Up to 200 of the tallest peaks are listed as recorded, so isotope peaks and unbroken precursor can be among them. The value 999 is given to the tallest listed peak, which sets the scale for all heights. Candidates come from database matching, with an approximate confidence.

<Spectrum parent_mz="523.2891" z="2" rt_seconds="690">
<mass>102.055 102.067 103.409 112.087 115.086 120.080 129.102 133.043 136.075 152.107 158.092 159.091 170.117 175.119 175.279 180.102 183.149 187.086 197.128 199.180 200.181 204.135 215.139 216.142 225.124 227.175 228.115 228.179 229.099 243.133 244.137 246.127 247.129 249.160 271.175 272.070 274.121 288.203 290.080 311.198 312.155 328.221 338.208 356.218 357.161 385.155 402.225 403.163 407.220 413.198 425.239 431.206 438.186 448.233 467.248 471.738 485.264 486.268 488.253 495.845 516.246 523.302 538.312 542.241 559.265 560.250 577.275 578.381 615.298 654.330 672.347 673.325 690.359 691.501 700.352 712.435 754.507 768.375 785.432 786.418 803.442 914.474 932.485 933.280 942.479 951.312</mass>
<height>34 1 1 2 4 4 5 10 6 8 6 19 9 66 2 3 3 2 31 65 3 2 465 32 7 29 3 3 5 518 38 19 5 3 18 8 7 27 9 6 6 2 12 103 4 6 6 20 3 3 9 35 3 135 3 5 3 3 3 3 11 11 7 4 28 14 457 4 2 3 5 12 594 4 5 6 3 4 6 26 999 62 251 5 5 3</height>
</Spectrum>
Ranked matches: {"LELLEC[+57.0215]IR": 0.80, "IELLEC[+57.0215]IR": 0.20}
These differ only by I and L, which have the same mass.
Neutral mass: 1044.564 Da
Peak assignments (top candidate): 175.119 y1; 288.203 y2; 448.233 y3; 577.275 y4; 690.359 y5; 803.442 y6; 402.225 y6++; 932.485 y7; 243.133 b2; 356.218 b3; 158.092 y1-NH3; 271.175 y2-NH3; 431.206 y3-NH3; 559.265 y4-H2O; 560.250 y4-NH3; 672.347 y5-H2O; 785.432 y6-H2O; 786.418 y6-NH3; 914.474 y7-H2O; 225.124 b2-H2O; 338.208 b3-H2O; 215.139 a2; 328.221 a3; 199.180 internal LL-CO; 227.175 internal LL; 246.127 internal C[+57.0215]I-CO; 272.070 internal EC[+57.0215]-H2O; 274.121 internal C[+57.0215]I; 290.080 internal EC[+57.0215]; 385.155 internal LEC[+57.0215]-H2O; 403.163 internal LEC[+57.0215]; 516.246 internal LLEC[+57.0215]; 102.055 imm. E; 112.087 imm. R-NH3; 133.043 imm. C(cam); 200.181 internal LL-CO iso1; 216.142 a2 iso1; 228.179 internal LL iso1; 244.137 b2 iso1; 247.129 internal C[+57.0215]I-CO iso1

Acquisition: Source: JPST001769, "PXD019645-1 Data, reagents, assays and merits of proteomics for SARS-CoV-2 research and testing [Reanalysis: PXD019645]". Protein cleavage by trypsin. The measurements were made on Orbitrap Fusion Lumos.